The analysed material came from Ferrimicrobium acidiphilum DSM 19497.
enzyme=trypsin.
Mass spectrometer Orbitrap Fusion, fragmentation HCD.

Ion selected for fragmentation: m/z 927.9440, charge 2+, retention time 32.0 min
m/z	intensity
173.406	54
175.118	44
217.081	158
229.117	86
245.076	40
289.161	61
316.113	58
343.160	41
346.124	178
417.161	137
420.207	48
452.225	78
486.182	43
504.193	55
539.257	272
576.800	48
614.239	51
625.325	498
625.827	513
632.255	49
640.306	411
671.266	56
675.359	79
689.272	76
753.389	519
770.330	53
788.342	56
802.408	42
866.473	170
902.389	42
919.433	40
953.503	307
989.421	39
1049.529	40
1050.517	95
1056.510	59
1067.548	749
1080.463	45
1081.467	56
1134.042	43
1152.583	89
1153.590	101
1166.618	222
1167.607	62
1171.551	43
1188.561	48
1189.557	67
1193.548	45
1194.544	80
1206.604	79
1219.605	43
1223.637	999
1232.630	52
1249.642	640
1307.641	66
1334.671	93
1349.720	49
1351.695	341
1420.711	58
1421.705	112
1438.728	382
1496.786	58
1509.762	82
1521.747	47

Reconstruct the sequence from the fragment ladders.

Charge 2+ and m/z 927.9440 put the neutral mass of the precursor at 1853.873 Da.

y ions: C-terminus first, starting mass water plus a proton (19.018):
y1 175.118: +156.100 = R
y2 289.161: +114.043 = N
y3 452.225: +163.064 = Y
y4 539.257: +87.032 = S
y5 640.306: +101.049 = T
y6 753.389: +113.083 = L/I
y7 866.473: +113.084 = L/I
y8 953.503: +87.030 = S
y9 1067.548: +114.045 = N
y10 1166.618: +99.070 = V
y11 1223.637: +57.019 = G
y12 1351.695: +128.058 = Q
y13 1438.728: +87.033 = S
y14 1509.762: +71.034 = A
From the final y ion to the full peptide (MH+): 345.12 = a stretch of undetermined residues

The b-ion series, read from the N-terminus, with a start of 1.007 (one proton):
b2 217.081: +216.074 = possibly D + T, or E + S (order not shown)
b3 346.124: +129.043 = E
b4 417.161: +71.037 = A
b5 504.193: +87.032 = S
b6 632.255: +128.062 = Q
b7 689.272: +57.017 = G
b8 788.342: +99.070 = V
b9 902.389: +114.047 = N
b10 989.421: +87.032 = S

The steps fix <216.074>EASQGVNSLLTSYNR, where a mass stands for residues that they leave open. L stands for leucine or isoleucine, which have the same mass.

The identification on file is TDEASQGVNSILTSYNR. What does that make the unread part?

216.074 = TD (calculated 216.075)
Whole peptide: calculated 1853.876 Da, measured 1853.873.

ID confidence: very high, 99%
Peak identities:
175.118 y1
217.081 b2
245.076 internal DE
289.161 y2
316.113 internal DEA
346.124 b3
417.161 b4
452.225 y3
486.182 b5-H2O
504.193 b5
539.257 y4
614.239 b6-H2O
632.255 b6
640.306 y5
671.266 b7-H2O
689.272 b7
753.389 y6
770.330 b8-H2O
788.342 b8
866.473 y7
902.389 b9
919.433 parent-NH3^2
953.503 y8
989.421 b10
1049.529 y9-H2O
1050.517 y9-NH3
1067.548 y9
1166.618 y10
1206.604 y11-NH3
1223.637 y11
1334.671 y12-NH3
1351.695 y12
1420.711 y13-H2O
1421.705 y13-NH3
1438.728 y13
1509.762 y14